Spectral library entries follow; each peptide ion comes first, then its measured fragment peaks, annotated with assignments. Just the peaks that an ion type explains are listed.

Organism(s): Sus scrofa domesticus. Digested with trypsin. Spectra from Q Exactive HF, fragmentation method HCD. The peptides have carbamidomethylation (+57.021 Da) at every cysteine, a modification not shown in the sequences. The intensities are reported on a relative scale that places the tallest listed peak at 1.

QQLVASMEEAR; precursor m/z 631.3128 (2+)
101.072|0.084 [a1]
104.053|0.164 [imm M]
175.120|0.233 [y1]
239.113|0.362 [b2-H2O]
240.098|0.353 [b2-NH3]
246.156|0.192 [y2]
257.126|0.140 [b2]
352.197|0.147 [b3-H2O]
353.183|0.381 [b3-NH3]
375.202|0.070 [y3]
504.241|0.080 [y4]
622.309|0.240 [precursor-H2O++]
722.316|0.372 [y6]
776.324|0.084 [y7-NH3]
793.349|1.000 [y7]
892.413|0.544 [y8]
1005.501|0.525 [y9]
Confidence: 99%

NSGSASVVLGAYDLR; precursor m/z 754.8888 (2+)
136.076|0.258 [imm Y]
175.119|0.303 [y1]
202.082|0.442 [b2]
229.119|0.632 [int(DL)]
288.203|0.808 [y2]
328.125|0.246 [b4-H2O]
694.348|0.823 [y6]
807.431|0.632 [y7]
906.508|1.000 [y8]
1005.575|0.363 [y9]
1092.596|0.569 [y10]
Confidence: 99%

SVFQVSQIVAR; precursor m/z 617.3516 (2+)
120.081|1.000 [imm F]
159.113|0.403 [a2]
175.118|0.135 [y1]
187.107|0.257 [b2]
228.135|0.050 [int(QV)]
246.154|0.077 [y2]
276.135|0.365 [int(FQ)]
334.173|0.053 [b3]
345.226|0.088 [y3]
441.761|0.060 [y8-H2O++]
458.305|0.086 [y4]
586.363|0.093 [y5]
673.397|0.736 [y6]
772.465|0.655 [y7]
883.494|0.096 [y8-NH3]
900.519|0.241 [y8]
1047.592|0.247 [y9]
Confidence: 99%

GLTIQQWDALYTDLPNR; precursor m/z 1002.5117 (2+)
136.076|0.453 [imm Y]
254.151|0.679 [b3-H2O]
272.163|0.605 [b3]
367.230|0.550 [b4-H2O]
386.216|0.807 [y3]
499.300|1.000 [y4]
715.367|0.501 [y6]
878.435|0.807 [y7]
1062.546|0.630 [y9]
1177.587|0.971 [y10]
1363.661|0.848 [y11]
Confidence: 99%

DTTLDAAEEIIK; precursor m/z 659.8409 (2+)
129.102|0.396 [y1-H2O]
130.086|0.187 [y1-NH3]
147.112|0.333 [y1]
189.087|0.383 [a2]
199.071|0.238 [b2-H2O]
217.082|0.214 [b2]
260.198|0.262 [y2]
300.119|0.835 [b3-H2O]
318.129|0.137 [b3]
373.280|0.173 [y3]
502.320|0.137 [y4]
631.366|0.250 [y5]
702.399|0.179 [y6]
773.437|0.397 [y7]
799.360|0.449 [b8-H2O]
888.475|1.000 [y8]
1001.544|0.261 [y9]
Confidence: 99%